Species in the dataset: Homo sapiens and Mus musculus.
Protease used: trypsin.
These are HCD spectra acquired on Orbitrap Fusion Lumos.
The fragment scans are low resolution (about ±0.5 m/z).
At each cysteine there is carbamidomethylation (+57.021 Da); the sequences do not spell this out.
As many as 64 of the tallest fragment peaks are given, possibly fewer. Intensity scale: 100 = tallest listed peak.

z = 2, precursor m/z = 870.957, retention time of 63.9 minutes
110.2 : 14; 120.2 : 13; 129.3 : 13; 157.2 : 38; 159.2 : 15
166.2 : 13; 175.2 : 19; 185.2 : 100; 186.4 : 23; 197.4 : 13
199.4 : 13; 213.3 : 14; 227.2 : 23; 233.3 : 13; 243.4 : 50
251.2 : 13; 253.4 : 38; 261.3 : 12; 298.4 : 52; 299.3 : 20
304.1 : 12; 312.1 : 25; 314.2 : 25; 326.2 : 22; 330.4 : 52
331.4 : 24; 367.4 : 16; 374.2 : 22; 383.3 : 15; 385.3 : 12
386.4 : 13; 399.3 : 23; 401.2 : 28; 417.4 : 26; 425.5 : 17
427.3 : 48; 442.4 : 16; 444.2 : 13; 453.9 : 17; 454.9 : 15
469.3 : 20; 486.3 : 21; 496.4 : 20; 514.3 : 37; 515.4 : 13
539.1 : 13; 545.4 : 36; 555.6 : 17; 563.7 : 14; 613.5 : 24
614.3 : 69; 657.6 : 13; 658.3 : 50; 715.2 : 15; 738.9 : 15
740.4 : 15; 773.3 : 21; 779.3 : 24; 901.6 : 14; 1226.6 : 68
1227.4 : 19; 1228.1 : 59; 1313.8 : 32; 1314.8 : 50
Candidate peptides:
1. LALESPEVQDLQLER picked at isotope +1 0.60
2. LALESPEVQ[Deamidated]DLQLER 0.20
Precursor neutral mass: 1739.899 Da (M+1 peak)
Matched peaks under the best match:
185.2  b2
614.3  y10++
1226.6  y10
298.4  b3
658.3  y5
427.3  b4
157.2  a2
514.3  b5
545.4  y4
1313.8  y11
417.4  y3
399.3  a4 or y3-H2O
486.3  a5
496.4  b5-H2O
175.2  y1
740.4  b7
901.6  y7
657.6  y11++
515.4  b5 M+1
304.1  y2